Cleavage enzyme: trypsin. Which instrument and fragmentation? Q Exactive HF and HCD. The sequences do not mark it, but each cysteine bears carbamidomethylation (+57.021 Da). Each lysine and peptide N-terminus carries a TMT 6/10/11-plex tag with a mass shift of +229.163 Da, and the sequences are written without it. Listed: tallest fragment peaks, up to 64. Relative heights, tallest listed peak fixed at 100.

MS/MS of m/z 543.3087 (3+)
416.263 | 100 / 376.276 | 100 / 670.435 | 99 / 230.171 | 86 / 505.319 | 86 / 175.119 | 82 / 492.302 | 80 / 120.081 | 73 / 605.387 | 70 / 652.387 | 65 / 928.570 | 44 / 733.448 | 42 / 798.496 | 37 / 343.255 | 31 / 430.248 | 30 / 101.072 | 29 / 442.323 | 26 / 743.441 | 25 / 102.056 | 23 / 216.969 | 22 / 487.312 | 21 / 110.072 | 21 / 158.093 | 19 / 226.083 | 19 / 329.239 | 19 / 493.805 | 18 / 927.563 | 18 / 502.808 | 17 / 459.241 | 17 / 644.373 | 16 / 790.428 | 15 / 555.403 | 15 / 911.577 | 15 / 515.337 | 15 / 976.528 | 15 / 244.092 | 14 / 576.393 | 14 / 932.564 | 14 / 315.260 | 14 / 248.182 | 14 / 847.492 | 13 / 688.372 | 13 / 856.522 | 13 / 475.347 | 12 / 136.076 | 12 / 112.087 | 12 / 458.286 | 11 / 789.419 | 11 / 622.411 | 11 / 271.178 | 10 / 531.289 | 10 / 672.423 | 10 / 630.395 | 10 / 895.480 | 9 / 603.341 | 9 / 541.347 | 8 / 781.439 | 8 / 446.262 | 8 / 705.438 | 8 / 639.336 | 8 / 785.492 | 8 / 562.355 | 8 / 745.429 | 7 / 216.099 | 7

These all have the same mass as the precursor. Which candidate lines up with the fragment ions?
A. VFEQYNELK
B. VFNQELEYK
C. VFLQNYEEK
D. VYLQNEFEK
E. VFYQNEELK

D, which is VYLQNEFEK.

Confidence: 0.99
Labelled peaks:
  101.072 immonium Q
  102.056 immonium E
  120.081 immonium F
  136.076 immonium Y
  230.171 cleaved tag
  329.239 b1
  376.276 y1
  487.312 y2-H2O
  492.302 b2
  505.319 y2
  605.387 b3
  652.387 y3
  733.448 b4
  847.492 b5
  895.480 y5
  976.528 b6
Apparently also in the isolation window: LVLDQLR, 2+, precursor 543.35. Ions: y1 175.119, y3 416.263, b2 442.323, y4 531.289, b3 555.403, y5 644.373, b4 670.435, y6 743.441, b5 798.496, b6 911.577